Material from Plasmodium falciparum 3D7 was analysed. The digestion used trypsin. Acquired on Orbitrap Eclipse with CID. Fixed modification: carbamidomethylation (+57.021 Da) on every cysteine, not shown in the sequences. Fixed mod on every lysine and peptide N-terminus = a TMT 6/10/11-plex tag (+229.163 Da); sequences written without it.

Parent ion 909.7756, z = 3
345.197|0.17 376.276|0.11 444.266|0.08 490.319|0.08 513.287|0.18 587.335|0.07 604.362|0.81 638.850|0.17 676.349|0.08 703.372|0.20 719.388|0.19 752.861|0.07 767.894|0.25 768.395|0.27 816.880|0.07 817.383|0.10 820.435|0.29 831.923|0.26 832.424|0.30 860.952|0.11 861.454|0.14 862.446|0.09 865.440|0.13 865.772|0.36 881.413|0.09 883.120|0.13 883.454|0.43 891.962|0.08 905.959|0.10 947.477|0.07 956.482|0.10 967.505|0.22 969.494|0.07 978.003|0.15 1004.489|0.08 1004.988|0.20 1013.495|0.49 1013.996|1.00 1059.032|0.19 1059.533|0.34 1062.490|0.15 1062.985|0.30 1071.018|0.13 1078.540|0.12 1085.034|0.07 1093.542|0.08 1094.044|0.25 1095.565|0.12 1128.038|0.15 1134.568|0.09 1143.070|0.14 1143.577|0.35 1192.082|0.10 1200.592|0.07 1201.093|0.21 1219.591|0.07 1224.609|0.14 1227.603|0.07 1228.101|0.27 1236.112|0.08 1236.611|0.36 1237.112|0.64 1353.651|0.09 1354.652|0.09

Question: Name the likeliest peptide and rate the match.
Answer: DVS[Phospho]YNKEEEQFTDNNK
Confidence in the match: near certain, 99%

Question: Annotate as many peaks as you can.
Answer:
345.197,b1
376.276,y1
444.266,b2
490.319,y2
513.287,b3-H3PO4
587.335,y3-NH3
604.362,y3
638.850,b7-H3PO4++
676.349,b4-H3PO4
703.372,b8-H3PO4++
719.388,y4
767.894,b9-H3PO4++
768.395,b9-H3PO4++ isotope
816.880,b9++
817.383,b9++ isotope
820.435,y5
831.923,b10-H3PO4++
832.424,b10-H3PO4++ isotope
967.505,y6
1013.495,b13-H3PO4++
1013.996,b13-H3PO4++ isotope
1059.032,y13++
1059.533,y13++ isotope
1062.490,b13++
1062.985,b13++ isotope
1078.540,y7-NH3
1093.542,y14-H3PO4++
1095.565,y7
1143.070,y15-H3PO4++
1143.577,y15-H3PO4++ isotope
1224.609,y8
1353.651,y9
1354.652,y9 isotope

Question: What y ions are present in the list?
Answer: y1, y2, y3, y4, y5, y6, y7, y8, y9 and y13.

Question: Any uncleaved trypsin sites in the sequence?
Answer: No cut occurred after K6, so the count is 1.

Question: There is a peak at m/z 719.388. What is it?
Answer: The ion at m/z 719.388 is y4, corresponding to the last 4 residues (DNNK), charge 1+.

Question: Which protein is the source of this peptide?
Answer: Splicing factor 3B subunit 3, putative (PF3D7_1234800, Q8I574), residues 921 to 936.